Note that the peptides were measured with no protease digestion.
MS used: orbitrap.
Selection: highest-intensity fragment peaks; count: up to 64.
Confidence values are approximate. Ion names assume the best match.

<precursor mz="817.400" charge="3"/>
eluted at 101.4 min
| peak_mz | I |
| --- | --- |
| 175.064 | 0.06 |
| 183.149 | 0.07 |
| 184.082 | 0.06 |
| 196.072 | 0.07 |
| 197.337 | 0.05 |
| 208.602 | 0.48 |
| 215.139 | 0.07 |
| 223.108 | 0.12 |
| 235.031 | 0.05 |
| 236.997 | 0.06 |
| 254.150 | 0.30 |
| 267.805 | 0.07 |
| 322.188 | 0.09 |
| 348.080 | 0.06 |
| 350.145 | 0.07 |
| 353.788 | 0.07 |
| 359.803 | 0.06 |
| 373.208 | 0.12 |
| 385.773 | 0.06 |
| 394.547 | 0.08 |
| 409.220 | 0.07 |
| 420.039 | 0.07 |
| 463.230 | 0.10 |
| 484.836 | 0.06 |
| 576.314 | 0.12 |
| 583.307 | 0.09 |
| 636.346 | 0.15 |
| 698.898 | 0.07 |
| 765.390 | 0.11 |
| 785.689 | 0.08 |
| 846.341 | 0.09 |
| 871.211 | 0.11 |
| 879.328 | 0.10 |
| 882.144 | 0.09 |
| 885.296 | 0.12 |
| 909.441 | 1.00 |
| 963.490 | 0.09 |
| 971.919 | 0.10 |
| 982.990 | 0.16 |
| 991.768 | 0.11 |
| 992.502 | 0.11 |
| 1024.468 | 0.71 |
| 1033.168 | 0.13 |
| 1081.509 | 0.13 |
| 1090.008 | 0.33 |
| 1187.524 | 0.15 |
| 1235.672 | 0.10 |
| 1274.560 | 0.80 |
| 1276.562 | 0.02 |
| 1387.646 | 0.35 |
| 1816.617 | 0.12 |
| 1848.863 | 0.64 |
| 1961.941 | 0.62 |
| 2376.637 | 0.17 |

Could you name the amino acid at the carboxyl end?
Phenylalanine, symbol F.

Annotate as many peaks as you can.
mz,ion
215.139,internal TI
254.150,b3-H2O
322.188,y2
350.145,internal PDH
373.208,b4
409.220,y3
463.230,internal LPDH
576.314,internal PDHLL
583.307,b6-H2O
636.346,y5
765.390,y6
909.441,y8
1024.468,y9
1081.509,y19-NH3^2
1090.008,y19^2
1187.524,y10
1274.560,y11
1387.646,y12

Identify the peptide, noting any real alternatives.
GTITDLPDHLLSYDGSENLSRF - 99%

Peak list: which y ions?
y2, y3, y5, y6, y8, y9, y10, y11, y12 and y19.

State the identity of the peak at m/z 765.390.
m/z 765.390 is labelled y6, which refers to the last 6 residues (ENLSRF), charge 1+.